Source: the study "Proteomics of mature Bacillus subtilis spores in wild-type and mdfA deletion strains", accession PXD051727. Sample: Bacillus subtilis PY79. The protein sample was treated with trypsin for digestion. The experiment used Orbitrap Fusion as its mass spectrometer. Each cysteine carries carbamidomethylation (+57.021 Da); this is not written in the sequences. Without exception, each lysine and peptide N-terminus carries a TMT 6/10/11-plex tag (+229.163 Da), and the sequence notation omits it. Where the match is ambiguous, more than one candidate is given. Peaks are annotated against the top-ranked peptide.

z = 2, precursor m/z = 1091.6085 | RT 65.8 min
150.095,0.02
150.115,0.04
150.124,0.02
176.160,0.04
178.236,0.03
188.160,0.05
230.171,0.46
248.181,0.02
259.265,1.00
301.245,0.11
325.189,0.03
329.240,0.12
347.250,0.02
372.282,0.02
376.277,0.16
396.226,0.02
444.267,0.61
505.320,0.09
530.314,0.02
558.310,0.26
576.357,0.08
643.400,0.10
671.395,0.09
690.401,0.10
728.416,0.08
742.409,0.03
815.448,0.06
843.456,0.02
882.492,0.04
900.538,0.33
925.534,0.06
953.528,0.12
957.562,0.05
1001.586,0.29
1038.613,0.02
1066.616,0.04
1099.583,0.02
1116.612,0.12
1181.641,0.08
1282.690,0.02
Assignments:
| m/z | ion |
|---|---|
| 376.277 | y1 |
| 505.320 | y2 |
| 576.357 | y3 |
| 690.401 | y4 |
| 900.538 | y6 |
| 1001.586 | y7 |
| 1116.612 | y8 |
| 329.240 | b1 |
| 444.267 | b2 |
| 558.310 | b3 |
| 671.395 | b4 |
| 728.416 | b5 |
| 882.492 | b7 |
| 953.528 | b8 |
| 1066.616 | b9 |
| 1181.641 | b10 |
| 1282.690 | b11 |
| 1099.583 | y8-NH3 |
| 301.245 | a1 |
| 530.314 | a3 |
| 643.400 | a4 |
| 925.534 | a8 |
| 1038.613 | a9 |
| 325.189 | internal-PIN |
| 396.226 | internal-PINA |
| 230.171 | tag ion |
Leading candidate: VN[Deamidated]NIGPGAIN[Deamidated]TPINAEK (confidence 0.98)
Modifications: deamidation on N2 and deamidation on N10
Precursor error: -1.0 ppm
Bonds covered: 14 of 16
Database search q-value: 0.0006
Organism: Bacillus subtilis
Order not shown by the fragments: P6-G7, P12-I13